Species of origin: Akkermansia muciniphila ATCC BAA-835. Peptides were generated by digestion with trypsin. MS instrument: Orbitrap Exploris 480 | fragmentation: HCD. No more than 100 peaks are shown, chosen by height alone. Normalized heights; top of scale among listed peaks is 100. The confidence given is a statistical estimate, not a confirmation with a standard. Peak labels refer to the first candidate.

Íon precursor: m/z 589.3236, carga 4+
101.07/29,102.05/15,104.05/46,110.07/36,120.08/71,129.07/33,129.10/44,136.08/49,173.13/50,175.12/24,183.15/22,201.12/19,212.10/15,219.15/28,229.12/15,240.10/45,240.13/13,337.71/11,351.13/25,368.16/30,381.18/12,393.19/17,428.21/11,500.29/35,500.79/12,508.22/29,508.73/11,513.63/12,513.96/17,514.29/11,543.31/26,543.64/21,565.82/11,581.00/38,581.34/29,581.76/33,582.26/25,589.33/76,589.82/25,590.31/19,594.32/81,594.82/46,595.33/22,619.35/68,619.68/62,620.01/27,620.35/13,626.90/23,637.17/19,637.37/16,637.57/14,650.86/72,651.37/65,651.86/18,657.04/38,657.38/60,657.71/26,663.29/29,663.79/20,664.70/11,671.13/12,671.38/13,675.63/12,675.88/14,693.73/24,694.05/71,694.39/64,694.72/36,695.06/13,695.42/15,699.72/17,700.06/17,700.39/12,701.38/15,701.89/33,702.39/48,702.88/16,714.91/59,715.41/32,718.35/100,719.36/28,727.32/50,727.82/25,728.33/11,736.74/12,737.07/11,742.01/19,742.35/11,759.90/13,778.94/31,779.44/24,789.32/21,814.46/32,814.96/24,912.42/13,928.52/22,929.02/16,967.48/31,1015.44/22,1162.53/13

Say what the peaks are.
Q immonium: 101.07
a1: 102.05
M immonium: 104.05
y1: 175.12
b2-H2O: 240.10
y5++: 337.71
b3-H2O: 368.16
int. DLAQ: 428.21
y8++: 500.29
y8++ 13C: 500.79
y14+++: 543.31
y14+++ 13C: 543.64
y9++: 565.82
y15+++: 581.00
y15+++ 13C: 581.34
y10++: 594.32
y10++ 13C: 594.82
y10++ 13C2: 595.33
y16+++: 619.35
y16+++ 13C: 619.68
y16+++ 13C2: 620.01
y16+++ 13C3: 620.35
y11++: 650.86
y11++ 13C: 651.37
y11++ 13C2: 651.86
y17+++: 657.04
y17+++ 13C: 657.38
y17+++ 13C2: 657.71
y18+++: 699.72
y12++: 714.91
y12++ 13C: 715.41
y13++: 778.94
y13++ 13C: 779.44
y14++: 814.46
y14++ 13C: 814.96
y16++: 928.52
y16++ 13C: 929.02

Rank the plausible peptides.
* EQQLDLAQKIGMPVEVIMRR (secure)

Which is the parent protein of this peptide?
Pyruvate, phosphate dikinase (Amuc_1974, B2UNS1), residues 672 to 691.